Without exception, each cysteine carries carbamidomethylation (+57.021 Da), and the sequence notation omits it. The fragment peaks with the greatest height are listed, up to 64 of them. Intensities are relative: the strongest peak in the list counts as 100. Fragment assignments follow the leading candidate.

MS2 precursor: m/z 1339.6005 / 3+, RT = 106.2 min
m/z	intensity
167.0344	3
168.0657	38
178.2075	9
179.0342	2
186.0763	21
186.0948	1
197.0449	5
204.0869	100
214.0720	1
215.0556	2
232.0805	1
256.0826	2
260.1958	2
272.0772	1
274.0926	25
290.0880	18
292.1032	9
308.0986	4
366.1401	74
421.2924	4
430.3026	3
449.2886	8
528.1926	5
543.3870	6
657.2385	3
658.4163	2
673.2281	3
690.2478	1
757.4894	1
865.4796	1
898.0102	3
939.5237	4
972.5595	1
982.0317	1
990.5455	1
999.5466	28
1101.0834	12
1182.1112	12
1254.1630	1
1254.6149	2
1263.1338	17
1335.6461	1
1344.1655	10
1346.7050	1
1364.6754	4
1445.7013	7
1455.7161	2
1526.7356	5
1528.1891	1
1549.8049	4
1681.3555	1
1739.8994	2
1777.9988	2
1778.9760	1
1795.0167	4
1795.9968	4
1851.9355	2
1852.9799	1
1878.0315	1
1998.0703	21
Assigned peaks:
ion	m/z
y2 +IK	260.20
y4 +GL	430.30
y5 +I	543.39
y6 +D	658.42
y7 +V	757.49
y9 +SQ	972.56
y12 +PNY	1346.71
b4	449.29
a4	421.29
oxonium HexNAc-2H2O	168.07
oxonium HexNAc-H2O	186.08
oxonium HexNAc	204.09
oxonium NeuAc-H2O	274.09
oxonium NeuGc-H2O	290.09
oxonium NeuAc	292.10
oxonium NeuGc	308.10
oxonium HexHexNAc	366.14
oxonium Hex2HexNAc	528.19
oxonium HexHexNAcNeuAc	657.24
Y0^2	898.01
Y1^2	999.55
Y2^2	1101.08
Y3^2	1182.11
Y4^2	1263.13
Y5^2	1344.17
Y0	1795.02
Y1	1998.07
Peptide: VVLHPN[Glycan:HexNAc4Hex5NeuAc1NeuGc1]YSQVDIGLIK picked at isotope +1 (confidence 90%)
PTMs: an N-glycan of composition HexNAc4Hex5NeuAc1NeuGc1 on N6 | Monoisotopic mass: 4014.7713 Da | Backbone bonds with an ion: 7 of 15 | Precursor neutral mass: 4015.780 Da (M+1 peak) | Stretches of unproven order: V1-H4, P5-Y7, S8-Q9, G13-L14, I15-K16

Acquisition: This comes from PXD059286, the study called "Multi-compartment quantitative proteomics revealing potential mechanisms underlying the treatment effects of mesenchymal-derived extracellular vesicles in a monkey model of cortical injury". The sample was obtained from Macaca mulatta. Conditions of this sample: material: depleted plasma; health: cortical injury of primary motor cortex; time: 14 days after injury (before second infusion). Digest: trypsin. The mass spectrometer used was Orbitrap Fusion Lumos, with HCD as the fragmentation method.